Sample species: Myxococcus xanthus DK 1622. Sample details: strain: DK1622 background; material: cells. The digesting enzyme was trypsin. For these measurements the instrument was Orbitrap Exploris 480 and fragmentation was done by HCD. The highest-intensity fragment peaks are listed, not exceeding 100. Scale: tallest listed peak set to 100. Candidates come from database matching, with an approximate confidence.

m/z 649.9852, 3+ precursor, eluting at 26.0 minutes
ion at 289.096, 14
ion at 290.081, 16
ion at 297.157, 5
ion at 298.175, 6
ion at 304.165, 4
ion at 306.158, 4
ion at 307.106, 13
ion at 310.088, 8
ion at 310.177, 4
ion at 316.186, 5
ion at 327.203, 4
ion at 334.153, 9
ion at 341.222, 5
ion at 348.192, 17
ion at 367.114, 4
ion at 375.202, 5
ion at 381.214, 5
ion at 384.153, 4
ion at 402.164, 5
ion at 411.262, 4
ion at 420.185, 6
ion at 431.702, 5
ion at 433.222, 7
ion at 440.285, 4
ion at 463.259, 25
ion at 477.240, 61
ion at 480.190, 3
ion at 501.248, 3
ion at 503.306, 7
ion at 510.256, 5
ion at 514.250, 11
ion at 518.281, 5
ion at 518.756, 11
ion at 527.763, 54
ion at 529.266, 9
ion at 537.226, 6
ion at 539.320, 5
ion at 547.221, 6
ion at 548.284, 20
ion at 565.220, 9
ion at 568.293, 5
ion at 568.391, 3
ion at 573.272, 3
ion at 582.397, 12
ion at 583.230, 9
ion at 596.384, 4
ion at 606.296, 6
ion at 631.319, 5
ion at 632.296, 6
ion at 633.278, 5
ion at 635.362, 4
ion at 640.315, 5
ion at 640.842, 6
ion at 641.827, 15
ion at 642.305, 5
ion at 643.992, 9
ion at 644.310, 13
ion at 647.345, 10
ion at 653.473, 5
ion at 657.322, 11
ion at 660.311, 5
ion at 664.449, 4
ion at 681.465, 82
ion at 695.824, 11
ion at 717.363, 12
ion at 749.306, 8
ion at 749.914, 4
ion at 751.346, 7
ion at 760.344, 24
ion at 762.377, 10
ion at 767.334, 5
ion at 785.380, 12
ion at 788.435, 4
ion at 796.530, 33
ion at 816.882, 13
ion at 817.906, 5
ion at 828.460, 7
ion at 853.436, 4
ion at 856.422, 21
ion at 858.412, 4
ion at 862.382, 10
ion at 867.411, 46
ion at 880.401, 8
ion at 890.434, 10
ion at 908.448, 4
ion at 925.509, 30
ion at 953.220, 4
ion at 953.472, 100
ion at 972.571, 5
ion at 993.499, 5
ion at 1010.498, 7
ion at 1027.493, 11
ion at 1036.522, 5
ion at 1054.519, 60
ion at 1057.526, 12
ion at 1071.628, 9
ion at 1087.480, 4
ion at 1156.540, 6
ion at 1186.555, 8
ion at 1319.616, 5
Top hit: TLTLEAYEHQDVPFER, secure, 99%
Modified residues: none; Chemical formula: C87H130N22O29; Calculated mass: 1946.9374 Da; Mass error: -1.9 ppm; Cleavages seen: 12 of 15; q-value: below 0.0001; Order not shown by the fragments: T1-L2, P13-F14, E15-R16
Assignments: b3-H2O (298.175) | y2 (304.165) | b3 (316.186) | b4-H2O (411.262) | y3-H2O (433.222) | y8^2+ (514.250) | y4 (548.284) | b11-H2O^2+ (642.305) | prec-H2O^3+ (643.992) | prec-NH3^3+ (644.310) | y5 (647.345) | y10^2+ (660.311) | y11^2+ (695.824) | y12-H2O^2+ (751.346) | y12^2+ (760.344) | y6 (762.377) | y13^2+ (816.882) | y14-H2O^2+ (858.412) | y14^2+ (867.411) | y7 (890.434) | y8 (1027.493) | y9 (1156.540) | b10 (1186.555) | y10 (1319.616)
Probable second peptide in the scan: FVTPAQFEAYK/2 at m/z 650.83, with y2 (310.177) | b3 (348.192) | y3 (381.214) | y4 (510.256) | y5 (657.322) | y6 (785.380) | y7 (856.422) | y8 (953.472) | y9 (1054.519)